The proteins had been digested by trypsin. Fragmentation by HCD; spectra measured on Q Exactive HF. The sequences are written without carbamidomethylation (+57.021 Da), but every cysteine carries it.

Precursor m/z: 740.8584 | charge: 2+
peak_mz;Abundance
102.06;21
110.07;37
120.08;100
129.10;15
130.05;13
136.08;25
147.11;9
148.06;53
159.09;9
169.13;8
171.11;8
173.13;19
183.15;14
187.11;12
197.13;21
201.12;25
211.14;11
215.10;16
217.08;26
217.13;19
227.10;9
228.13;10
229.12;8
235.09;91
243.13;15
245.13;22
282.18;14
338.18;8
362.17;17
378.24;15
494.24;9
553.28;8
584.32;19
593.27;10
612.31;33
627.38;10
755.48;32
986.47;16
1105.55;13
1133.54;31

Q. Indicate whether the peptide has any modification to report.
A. No, none.

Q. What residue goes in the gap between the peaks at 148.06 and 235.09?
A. The spacing of 87.03 matches serine (S), whose residue mass is 87.03.

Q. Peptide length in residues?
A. The peptide has 13 residues.

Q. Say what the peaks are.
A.
y1 +E 148.06
y2 +S 235.09
b2 +VD 215.10
b3 +F 362.17
b5 +IH 612.31
b9 986.47
b10 +F 1133.54
y1-H2O 130.05
y2-H2O 217.08
a2 187.11
a5 584.32
a10 1105.55
internal LS-CO 173.13
internal LS 201.12
E immonium 102.06
H immonium 110.07
F immonium 120.08
Y immonium 136.08

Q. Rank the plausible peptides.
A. VDFIHPGYGFLSE (0.99)